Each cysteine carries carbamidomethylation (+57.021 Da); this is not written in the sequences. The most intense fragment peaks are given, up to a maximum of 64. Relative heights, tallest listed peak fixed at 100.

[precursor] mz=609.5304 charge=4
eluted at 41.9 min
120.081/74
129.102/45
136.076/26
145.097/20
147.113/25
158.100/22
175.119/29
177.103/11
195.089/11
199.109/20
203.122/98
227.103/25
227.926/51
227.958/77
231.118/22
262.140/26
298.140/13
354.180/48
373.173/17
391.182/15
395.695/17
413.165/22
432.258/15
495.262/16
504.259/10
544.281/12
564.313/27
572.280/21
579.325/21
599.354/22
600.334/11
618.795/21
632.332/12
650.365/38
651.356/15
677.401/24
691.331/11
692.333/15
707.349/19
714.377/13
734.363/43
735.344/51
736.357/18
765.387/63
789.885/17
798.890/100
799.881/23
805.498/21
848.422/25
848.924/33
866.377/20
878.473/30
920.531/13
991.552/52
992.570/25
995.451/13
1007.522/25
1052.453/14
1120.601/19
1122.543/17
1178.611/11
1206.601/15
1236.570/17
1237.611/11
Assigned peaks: [(175.119, "y1"), (432.258, "y3"), (579.325, "y4"), (650.365, "y5"), (765.387, "y6"), (878.473, "y7"), (1007.522, "y8"), (504.259, "y8++"), (1122.543, "y9"), (1236.570, "y10"), (618.795, "y10++"), (692.333, "y11++"), (572.280, "b5"), (735.344, "b6"), (866.377, "b7"), (1052.453, "b9"), (495.262, "y8-H2O++"), (145.097, "a2"), (544.281, "a5"), (707.349, "a6"), (120.081, "immonium F"), (136.076, "immonium Y")]
Proposed peptide: TADRQYMEGFNDELDAFKER [high, 99%]
Formula: C104H155N29O37S; Calculated monoisotopic mass: 2434.0859 Da; Mass error: +2.7 ppm; Explained intensity: 33%; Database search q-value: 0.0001; Residues whose order the peaks leave open: T1-Q5, E8-G9, K18-E19

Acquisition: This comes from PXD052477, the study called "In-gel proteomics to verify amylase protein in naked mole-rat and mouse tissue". Species listed for the study: Mus musculus and Heterocephalus glaber. Conditions of this sample: extract: in-gel tryptic digest. Proteins were subjected to digestion with trypsin. Tandem mass spectra were obtained on Orbitrap Exploris 480 by means of HCD fragmentation.